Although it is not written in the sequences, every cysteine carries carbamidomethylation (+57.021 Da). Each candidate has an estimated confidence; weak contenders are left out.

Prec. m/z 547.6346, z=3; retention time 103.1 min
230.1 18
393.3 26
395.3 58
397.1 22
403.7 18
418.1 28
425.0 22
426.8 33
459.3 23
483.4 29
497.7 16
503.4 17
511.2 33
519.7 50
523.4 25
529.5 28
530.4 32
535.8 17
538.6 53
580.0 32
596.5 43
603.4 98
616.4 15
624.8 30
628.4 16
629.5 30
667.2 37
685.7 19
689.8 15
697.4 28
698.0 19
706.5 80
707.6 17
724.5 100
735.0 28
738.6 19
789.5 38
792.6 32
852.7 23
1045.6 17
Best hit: TQYPLWQQLNTLK(+8)
Posterior probability: 99%
Alternative assignments: none close
Mods: a heavy SILAC label on K13; Theoretical neutral mass: 1639.8813 Da; Precursor mass error: +0.4 ppm; Share of listed intensity explained: 61%; Bonds covered: 7 of 12; Taxon: Staphylococcus aureus; Neutral mass: 1639.882 Da; Order not shown by the fragments: T1-Q2, P4-L5, N10-K13
Peak identities:
230.1,b2
393.3,b3
395.3,b6++
418.1,y7-H2O++
426.8,y7++
459.3,b7++
483.4,y4
519.7,y8++
523.4,b8++
580.0,b9++
596.5,y5
603.4,b5
624.8,y10++
706.5,y11++
724.5,y6
735.0,b12-H2O++
789.5,b6
852.7,y7
1045.6,b8

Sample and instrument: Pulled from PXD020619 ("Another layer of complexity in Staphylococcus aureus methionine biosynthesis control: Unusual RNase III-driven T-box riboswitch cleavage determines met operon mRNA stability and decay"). Sample origin: Staphylococcus aureus subsp. aureus str. Newman. Protease: trypsin. Fragmentation was carried out by CID. MS2 resolution: low (0.5 m/z tolerance).